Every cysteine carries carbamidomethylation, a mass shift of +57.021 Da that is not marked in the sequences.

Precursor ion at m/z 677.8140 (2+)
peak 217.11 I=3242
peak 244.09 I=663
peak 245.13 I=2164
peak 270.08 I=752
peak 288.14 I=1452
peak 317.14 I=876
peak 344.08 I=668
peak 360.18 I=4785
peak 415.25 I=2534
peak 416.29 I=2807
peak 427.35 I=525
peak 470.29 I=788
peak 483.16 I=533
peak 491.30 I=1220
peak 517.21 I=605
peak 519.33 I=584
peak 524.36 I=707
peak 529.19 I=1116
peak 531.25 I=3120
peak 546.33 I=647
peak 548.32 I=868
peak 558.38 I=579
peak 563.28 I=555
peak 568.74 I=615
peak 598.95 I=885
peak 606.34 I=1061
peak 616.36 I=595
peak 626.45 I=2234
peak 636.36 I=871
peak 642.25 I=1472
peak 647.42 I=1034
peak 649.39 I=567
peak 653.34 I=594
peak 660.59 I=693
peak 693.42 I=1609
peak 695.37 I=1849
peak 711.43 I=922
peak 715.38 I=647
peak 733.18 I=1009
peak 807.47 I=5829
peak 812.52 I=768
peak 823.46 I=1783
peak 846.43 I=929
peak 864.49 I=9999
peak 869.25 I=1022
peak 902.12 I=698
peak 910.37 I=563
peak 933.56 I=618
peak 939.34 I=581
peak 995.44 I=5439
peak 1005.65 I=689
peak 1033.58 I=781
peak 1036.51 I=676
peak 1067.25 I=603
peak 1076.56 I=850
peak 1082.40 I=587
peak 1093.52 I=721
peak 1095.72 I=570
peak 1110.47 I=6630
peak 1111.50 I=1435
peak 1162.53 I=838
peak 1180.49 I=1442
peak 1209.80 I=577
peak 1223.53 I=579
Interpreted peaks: {"y2 +IR": 288.14, "y3 +Q": 416.29, "y4 +D": 531.25, "y6 +FE": 807.47, "y7 +G": 864.49, "y8 +M": 995.44, "y9 +D": 1110.47, "y10 +L": 1223.53, "b2 +ML": 245.13, "b3 +D": 360.18, "b4 +M": 491.30, "b5 +G": 548.32, "b6 +F": 695.37, "b8 +ED": 939.34, "b10 +QI": 1180.49, "y5-H2O": 642.25, "y7-H2O": 846.43, "y9-NH3": 1093.52, "b10-H2O": 1162.53, "a2": 217.11, "y9 iso1": 1111.50}
Matches:
- MLDMGFEDQIR 0.99
Molecular formula: C57H91N15O19S2 | Monoisotopic mass: 1353.6057 Da | Precursor mass error: +5.7 ppm | Cleavages seen: 10 of 10 | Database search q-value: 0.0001 | Observed mass: 1353.613 Da | Order taken from the database: none

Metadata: The material is from Leishmania donovani. Mid-log promastigotes lysed in SDS/urea buffer; S-Trap trypsin digestion or short-run SDS-PAGE in-gel digestion with trypsin or chymotrypsin; C18 desalting; nanoLC (180 min gradient, C18) on LTQ-Orbitrap Velos Pro, top-20 DDA with dynamic exclusion. Conditions of this sample: strain: HU3; material: promastigote cells; time: mid-logarithmic growth phase; medium: RPMI with 10% fetal bovine serum and hemin. The protease here was trypsin. Analysis was carried out on LTQ Orbitrap Velos. MS2 resolution: low (0.5 m/z tolerance).